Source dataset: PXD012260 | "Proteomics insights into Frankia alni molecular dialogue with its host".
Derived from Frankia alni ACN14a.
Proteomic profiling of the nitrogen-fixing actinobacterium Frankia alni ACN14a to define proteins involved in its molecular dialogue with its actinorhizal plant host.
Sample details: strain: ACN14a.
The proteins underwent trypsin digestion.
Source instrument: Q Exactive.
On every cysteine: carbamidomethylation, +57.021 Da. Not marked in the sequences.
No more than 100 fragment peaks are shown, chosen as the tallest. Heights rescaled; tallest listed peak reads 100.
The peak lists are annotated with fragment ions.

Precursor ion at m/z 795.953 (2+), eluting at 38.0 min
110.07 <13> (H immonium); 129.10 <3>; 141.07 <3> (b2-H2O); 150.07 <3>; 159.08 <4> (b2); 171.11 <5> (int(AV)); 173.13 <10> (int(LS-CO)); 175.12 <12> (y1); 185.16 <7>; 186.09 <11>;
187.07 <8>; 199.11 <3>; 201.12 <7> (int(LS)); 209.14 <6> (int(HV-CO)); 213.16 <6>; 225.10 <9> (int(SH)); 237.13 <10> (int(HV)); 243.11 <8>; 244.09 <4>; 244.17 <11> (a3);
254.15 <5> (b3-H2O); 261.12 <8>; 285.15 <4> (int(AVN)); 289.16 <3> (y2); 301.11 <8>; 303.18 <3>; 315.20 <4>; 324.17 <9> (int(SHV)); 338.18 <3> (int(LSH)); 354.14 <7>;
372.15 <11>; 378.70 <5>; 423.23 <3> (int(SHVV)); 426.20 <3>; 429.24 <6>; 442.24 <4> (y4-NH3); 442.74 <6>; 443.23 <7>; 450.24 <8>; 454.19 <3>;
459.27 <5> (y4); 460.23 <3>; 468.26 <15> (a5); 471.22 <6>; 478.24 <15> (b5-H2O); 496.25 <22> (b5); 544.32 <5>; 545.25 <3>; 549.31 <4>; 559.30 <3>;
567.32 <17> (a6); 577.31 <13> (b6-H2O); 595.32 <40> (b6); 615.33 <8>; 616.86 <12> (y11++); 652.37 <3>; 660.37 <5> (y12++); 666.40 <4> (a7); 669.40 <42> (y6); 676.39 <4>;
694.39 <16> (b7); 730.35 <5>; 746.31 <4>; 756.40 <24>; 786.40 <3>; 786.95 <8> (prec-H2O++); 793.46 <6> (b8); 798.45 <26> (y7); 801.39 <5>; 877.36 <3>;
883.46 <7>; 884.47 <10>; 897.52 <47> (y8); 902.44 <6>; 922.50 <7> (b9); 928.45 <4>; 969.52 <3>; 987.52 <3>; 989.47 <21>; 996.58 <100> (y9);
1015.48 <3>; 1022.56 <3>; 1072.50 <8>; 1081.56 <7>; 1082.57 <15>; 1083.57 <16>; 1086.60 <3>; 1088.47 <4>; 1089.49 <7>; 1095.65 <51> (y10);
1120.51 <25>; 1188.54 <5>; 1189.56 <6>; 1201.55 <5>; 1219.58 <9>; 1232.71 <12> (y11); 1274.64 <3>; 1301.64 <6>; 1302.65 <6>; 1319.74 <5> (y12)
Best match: GTLSHVVVEPIAVNR
Estimated confidence: 99%
Modified residues: none
Chemical formula: C70H119N21O21
Share of listed intensity explained: 60%
Bond coverage: 11 of 14
Species: Frankia alni
Measured neutral mass: 1589.891 Da
Residues whose order the peaks leave open: G1-T2, P10-I11, A12-V13
Probable second peptide in the scan: ADGQVMSTADWNAPK, 2+, precursor 795.86. Ions: b2 187.07, b3 244.09, y3 315.20, b4 372.15, y4 429.24, b5 471.22, y5 615.33, y6 730.35, y7 801.39, y8 902.44, y9 989.47, y10 1120.51, y11 1219.58